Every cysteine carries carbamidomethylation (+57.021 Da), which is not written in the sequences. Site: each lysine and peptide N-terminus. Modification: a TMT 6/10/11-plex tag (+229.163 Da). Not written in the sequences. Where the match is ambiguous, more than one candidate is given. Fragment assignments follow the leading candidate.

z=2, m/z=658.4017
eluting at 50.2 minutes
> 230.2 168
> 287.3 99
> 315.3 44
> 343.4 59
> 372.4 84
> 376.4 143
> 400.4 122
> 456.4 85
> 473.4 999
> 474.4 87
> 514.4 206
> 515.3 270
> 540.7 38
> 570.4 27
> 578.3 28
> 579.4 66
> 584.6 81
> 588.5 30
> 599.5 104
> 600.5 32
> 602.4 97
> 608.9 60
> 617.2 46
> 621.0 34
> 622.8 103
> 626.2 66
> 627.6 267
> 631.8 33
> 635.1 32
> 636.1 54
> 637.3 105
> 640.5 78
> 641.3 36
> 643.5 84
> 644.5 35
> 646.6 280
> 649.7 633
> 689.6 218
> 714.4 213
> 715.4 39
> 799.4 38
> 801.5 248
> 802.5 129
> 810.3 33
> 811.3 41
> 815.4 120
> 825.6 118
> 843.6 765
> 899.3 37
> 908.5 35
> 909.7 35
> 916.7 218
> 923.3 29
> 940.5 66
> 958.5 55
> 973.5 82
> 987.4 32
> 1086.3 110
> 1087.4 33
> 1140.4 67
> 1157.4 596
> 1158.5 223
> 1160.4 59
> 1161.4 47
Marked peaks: 376.4 -> y1+ | 473.4 -> y2+ | 602.4 -> y3+ | 689.6 -> y4+ | 802.5 -> y5+ | 916.7 -> y6+ | 515.3 -> y7++ | 287.3 -> b1+ | 400.4 -> b2+ | 514.4 -> b3+ | 627.6 -> b4+ | 714.4 -> b5+ | 843.6 -> b6+ | 940.5 -> b7+ | 456.4 -> y2-NH3+ | 825.6 -> b6-H2O+ | 372.4 -> a2+ | 599.5 -> a4+ | 649.7 -> prec-H2O++ | 474.4 -> y2+ 13C | 715.4 -> b5+ 13C
Peptide call: GINLSEPK
Match confidence: 0.99
Chemical formula: C53[13C]8H104N12[15N]2O17
Error: -1.9 ppm
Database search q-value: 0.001
Species: Homo sapiens
Neutral mass: 1314.789 Da
Order not fixed by the main ion series: none

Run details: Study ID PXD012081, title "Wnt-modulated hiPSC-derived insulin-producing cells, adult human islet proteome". Sample origin: Homo sapiens. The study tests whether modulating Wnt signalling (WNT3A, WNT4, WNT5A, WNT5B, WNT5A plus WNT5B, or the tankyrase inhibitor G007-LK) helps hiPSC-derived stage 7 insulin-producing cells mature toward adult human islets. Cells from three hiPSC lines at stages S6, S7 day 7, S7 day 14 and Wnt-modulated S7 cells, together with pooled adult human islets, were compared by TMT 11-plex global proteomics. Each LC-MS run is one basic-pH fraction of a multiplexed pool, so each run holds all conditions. The sample: run type: fraction series; material: hiPSC-derived pancreatic endocrine cells and adult pancreatic islets (mixed in TMT pool); extract: basic pH reversed-phase peptide fraction. enzyme=trypsin. Run on Orbitrap Fusion, fragmented with CID. Fragments were measured at unit resolution, so match them within 0.5 m/z.